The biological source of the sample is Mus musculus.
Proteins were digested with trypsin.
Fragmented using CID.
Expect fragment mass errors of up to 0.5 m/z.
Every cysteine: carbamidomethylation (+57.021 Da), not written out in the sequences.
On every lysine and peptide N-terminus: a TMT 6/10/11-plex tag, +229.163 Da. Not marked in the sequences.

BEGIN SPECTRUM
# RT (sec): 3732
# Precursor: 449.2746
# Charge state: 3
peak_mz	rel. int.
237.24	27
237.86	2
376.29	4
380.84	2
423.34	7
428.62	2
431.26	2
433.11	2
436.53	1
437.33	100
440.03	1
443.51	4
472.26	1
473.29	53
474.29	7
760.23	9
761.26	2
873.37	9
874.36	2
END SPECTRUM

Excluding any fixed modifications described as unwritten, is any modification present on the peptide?
Nope.

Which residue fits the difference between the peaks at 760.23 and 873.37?
Measured gap 113.14 versus residue mass 113.08: a match to leucine or isoleucine (L/I).

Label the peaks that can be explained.
376.29 y1 | 473.29 y2 | 237.24 y2^2 | 472.26 b2 | 760.23 b5 | 380.84 b5^2 | 873.37 b6 | 437.33 b6^2 | 443.51 p-H2O^3 | 474.29 y2 isotope | 761.26 b5 isotope

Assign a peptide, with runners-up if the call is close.
ELSSNIPK
Confidence in the match: confident, 98%

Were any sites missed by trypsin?
No missed cleavages.

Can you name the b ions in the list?
b2, b5 and b6.

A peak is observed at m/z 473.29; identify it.
m/z 473.29 is y2: the last 2 residues (PK), charge 1+.

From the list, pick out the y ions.
y1 and y2.